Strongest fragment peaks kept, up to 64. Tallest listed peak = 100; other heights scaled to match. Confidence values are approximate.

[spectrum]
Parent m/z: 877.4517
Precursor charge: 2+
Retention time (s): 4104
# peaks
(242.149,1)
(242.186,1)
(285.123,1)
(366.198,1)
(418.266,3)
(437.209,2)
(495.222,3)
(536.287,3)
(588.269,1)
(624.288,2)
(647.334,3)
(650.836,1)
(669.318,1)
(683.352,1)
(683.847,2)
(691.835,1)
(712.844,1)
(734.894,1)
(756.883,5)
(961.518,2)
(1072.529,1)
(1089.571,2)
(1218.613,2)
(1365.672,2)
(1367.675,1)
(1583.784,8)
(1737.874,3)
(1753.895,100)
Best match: AVAFFEQWKDNSALK
Reliability: 99%
Elemental formula: C82H120N20O23; Precursor error: +3.0 ppm; Share of listed intensity explained: 88%; Bonds covered: 8 of 14; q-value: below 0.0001; Protein: WGR domain-containing protein, predicted DNA-binding domain in MolR (SAMN05444388_102266, A0A1M5IV17); Protein positions: 1008-1022; Species: Flavobacterium johnsoniae; Precursor neutral mass: 1752.889 Da; Residues the ladder does not order: A1-V2, W8-K9, D10-N11, S12-K15
Marked peaks: 242.149 -> b3+; 242.186 -> y2-H2O+; 418.266 -> y4+; 495.222 -> AFFE internal; 536.287 -> b5+; 647.334 -> y6+; 683.352 -> y11++; 756.883 -> y12++; 961.518 -> y8+; 1072.529 -> y9-NH3+; 1089.571 -> y9+; 1218.613 -> y10+; 1365.672 -> y11+; 1583.784 -> y13+; 1753.895 -> p+

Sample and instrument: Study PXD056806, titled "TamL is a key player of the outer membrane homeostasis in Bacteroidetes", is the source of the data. Organism: Flavobacterium johnsoniae. Conditions of this sample: medium: CYE medium. Digestion protease: trypsin. Instrument = timsTOF Pro.